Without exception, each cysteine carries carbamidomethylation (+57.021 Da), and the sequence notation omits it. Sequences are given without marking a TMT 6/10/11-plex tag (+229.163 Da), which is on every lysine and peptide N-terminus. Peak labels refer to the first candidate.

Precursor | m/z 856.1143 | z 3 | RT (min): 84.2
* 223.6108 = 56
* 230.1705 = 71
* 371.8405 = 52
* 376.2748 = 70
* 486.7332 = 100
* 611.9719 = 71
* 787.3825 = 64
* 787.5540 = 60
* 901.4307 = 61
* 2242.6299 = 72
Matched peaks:
376.2748 y1 +K
787.3825 b6
901.4307 b7 +N
230.1705 whole tag
Peptide call: ADNEAGNAAIDSLLNYETVK
Match confidence: tentative
Neutral mass: 2565.321 Da

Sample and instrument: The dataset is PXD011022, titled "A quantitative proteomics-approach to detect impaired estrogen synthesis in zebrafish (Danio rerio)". The sample material stems from Danio rerio. Recorded for this sample: material: liver; time: 21 days exposure. The protein sample was treated with trypsin for digestion. Instrument for these spectra: Q Exactive.